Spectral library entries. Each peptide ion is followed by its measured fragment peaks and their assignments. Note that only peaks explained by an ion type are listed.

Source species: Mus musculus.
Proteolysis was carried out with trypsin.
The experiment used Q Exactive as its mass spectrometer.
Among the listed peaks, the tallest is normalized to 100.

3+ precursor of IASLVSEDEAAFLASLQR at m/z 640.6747
120.080 → 81.05 imm. F
157.133 → 11.87 a2
173.128 → 13.99 int SL-CO
175.118 → 28.96 y1
201.122 → 13.55 int SL
213.159 → 5.96 int LV
233.164 → 18.29 int FL-CO
242.149 → 3.16 int LQ
245.076 → 3.24 int ED
254.149 → 12.62 b3-H2O
261.159 → 14.64 int FL
272.160 → 5.07 b3
303.177 → 5.91 y2
367.234 → 7.60 b4-H2O
371.228 → 3.46 int ASLV
416.261 → 8.19 y3
484.311 → 5.83 b5
503.292 → 56.35 y4
574.329 → 100.00 y5
687.414 → 57.67 y6
834.479 → 49.88 y7
905.522 → 24.41 y8
Conf.: confident, 99%

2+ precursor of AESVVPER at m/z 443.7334
173.091 → 39.72 a2
175.119 → 53.71 y1
270.108 → 11.74 b3-H2O
288.118 → 7.58 b3
384.188 → 24.68 y3-NH3
401.212 → 79.92 y3
500.282 → 47.71 y4
599.354 → 25.76 y5
686.381 → 100.00 y6
Conf.: confident, 98%

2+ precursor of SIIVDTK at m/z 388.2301
147.112 → 35.79 y1
173.128 → 100.00 a2
201.123 → 21.89 b2
230.149 → 8.81 y2-H2O
248.160 → 45.48 y2
328.184 → 4.68 int IVD
345.175 → 3.30 y3-H2O
363.188 → 18.42 y3
462.255 → 14.92 y4
575.338 → 28.39 y5
Conf.: confident, 99%